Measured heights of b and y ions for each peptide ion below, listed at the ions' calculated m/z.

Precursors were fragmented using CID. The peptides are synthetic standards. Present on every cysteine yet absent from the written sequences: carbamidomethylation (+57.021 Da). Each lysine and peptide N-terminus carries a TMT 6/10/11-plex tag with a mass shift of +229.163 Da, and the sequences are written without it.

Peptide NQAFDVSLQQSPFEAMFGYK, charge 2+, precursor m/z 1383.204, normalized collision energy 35
472.272[120] = b2
539.339[70] = y2
543.309[150] = b3
596.361[210] = y3
690.377[160] = b4
743.429[150] = y4
767.384[30] = y11^2
805.404[999] = b5
831.413[20] = y12^2
874.469[180] = y5
904.473[450] = b6
931.471[30] = y14^2
945.507[270] = y6
981.006[50] = y15^2
991.505[270] = b7
1038.519[20] = y16^2
1074.549[120] = y7
1104.589[170] = b8
1112.053[40] = y17^2
1147.572[40] = y18^2
1211.601[90] = y19^2
1221.618[70] = y8
1232.647[250] = b9
1318.670[589] = y9
1360.706[200] = b10
1405.702[270] = y10
1447.738[200] = b11
1533.761[160] = y11
1544.791[30] = b12
1661.819[130] = y12
1691.859[50] = b13
1774.904[80] = y13
1820.902[90] = b14
1861.936[180] = y14
1891.939[50] = b15
1961.004[140] = y15

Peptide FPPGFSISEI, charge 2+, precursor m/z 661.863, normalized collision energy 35
261.145[32] = y2
348.177[193] = y3
377.239[838] = b1
461.261[64] = y4
474.291[129] = b2
548.293[483] = y5
571.344[97] = b3
628.366[161] = b4
695.361[32] = y6
775.434[290] = b5
862.466[193] = b6
946.488[999] = y9
975.550[677] = b7
1062.582[226] = b8
1191.625[97] = b9

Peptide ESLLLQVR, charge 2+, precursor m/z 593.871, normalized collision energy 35
175.119[120] = y1
258.169[10] = y4^2
274.187[50] = y2
359.213[310] = b1
402.246[80] = y3
446.245[170] = b2
515.330[150] = y4
559.329[350] = b3
628.414[170] = y5
672.413[999] = b4
741.498[140] = y6
785.497[559] = b5
828.530[639] = y7
913.556[699] = b6
1012.624[350] = b7

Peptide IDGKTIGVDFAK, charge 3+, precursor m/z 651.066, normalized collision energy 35
188.642[10] = y1^2
343.254[80] = b1
376.276[290] = y1
433.253[20] = y6^2
436.784[50] = b4^2
447.313[100] = y2
458.281[390] = b2
487.308[170] = b5^2
489.795[150] = y7^2
515.303[40] = b3
540.319[120] = y8^2
543.850[340] = b6^2
572.361[200] = b7^2
594.381[749] = y3
621.895[260] = b8^2
679.408[999] = b9^2
709.408[200] = y4
718.948[30] = y9^2
747.458[799] = y10^2
752.942[120] = b10^2
788.461[230] = b11^2
804.972[340] = y11^2
808.477[60] = y5
865.498[300] = y6
872.561[20] = b4
973.608[20] = b5
978.582[40] = y7
1079.630[40] = y8
1086.692[20] = b6
1143.714[60] = b7

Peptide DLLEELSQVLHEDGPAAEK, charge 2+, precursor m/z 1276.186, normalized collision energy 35
376.276[90] = y1
458.281[70] = b2
505.318[70] = y2
571.365[80] = b3
576.355[90] = y3
591.801[10] = y9^2
647.393[20] = y4
648.343[20] = y10^2
700.408[140] = b4
744.445[70] = y5
753.922[20] = b11^2
801.467[999] = y6
818.443[20] = b12^2
829.450[200] = b5
861.965[20] = y14^2
916.494[170] = y7
926.486[20] = y15^2
942.535[210] = b6
952.994[30] = b15^2
988.512[20] = b16^2
1029.567[90] = b7
1045.536[160] = y8
1047.549[40] = y17^2
1088.552[30] = b18^2
1104.091[140] = y18^2
1157.625[170] = b8
1182.595[320] = y9
1256.694[210] = b9
1295.679[220] = y10
1369.778[250] = b10
1394.748[70] = y11
1506.837[140] = b11
1522.806[30] = y12
1609.838[100] = y13
1635.879[80] = b12
1722.922[50] = y14
1750.906[440] = b13
1807.927[20] = b14
1851.965[20] = y15
1976.017[10] = b16
1981.008[30] = y16

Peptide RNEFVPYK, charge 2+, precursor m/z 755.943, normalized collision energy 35
376.276[210] = y1
386.271[80] = b1
486.777[10] = b6^2
500.314[100] = b2
539.339[50] = y2
568.309[10] = b7^2
629.357[210] = b3
636.392[999] = y3
735.460[160] = y4
776.425[120] = b4
875.494[440] = b5
882.529[260] = y5
972.546[20] = b6
1011.571[50] = y6
1125.614[120] = y7
1135.610[100] = b7